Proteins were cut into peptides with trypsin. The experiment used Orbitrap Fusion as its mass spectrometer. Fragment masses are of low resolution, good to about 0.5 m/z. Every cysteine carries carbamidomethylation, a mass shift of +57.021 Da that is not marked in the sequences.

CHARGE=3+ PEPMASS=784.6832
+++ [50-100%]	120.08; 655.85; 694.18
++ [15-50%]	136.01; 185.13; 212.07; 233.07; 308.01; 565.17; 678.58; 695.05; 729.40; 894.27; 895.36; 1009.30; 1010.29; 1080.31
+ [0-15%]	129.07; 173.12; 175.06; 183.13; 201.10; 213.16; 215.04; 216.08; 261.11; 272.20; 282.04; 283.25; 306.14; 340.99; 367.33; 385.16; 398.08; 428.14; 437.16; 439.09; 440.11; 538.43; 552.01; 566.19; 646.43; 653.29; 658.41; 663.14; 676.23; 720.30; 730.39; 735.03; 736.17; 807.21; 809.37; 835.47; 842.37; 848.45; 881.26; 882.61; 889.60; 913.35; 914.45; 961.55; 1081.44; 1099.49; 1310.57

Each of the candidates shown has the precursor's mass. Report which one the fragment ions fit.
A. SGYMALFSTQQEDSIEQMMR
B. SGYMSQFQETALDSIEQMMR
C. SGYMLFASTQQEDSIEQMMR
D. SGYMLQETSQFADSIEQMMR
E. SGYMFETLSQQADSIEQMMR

Answer: D
Match counts for b and y ions: 11 for A, 11 for B, 12 for C, 15 for D and 12 for E.

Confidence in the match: 0.99
Annotation: 175.06 -> y1+, 306.14 -> y2+, 437.16 -> y3+, 565.17 -> y4+, 283.25 -> y4++, 694.18 -> y5+, 807.21 -> y6+, 894.27 -> y7+, 1009.30 -> y8+, 1080.31 -> y9+, 678.58 -> y11++, 308.01 -> b3+, 439.09 -> b4+, 552.01 -> b5+, 809.37 -> b7+, 663.14 -> b6-NH3+ or b12-H2O++, 120.08 -> imm(F), 136.01 -> imm(Y), 566.19 -> y4+ 13C, 695.05 -> y5+ 13C, 1010.29 -> y8+ 13C, 1081.44 -> y9+ 13C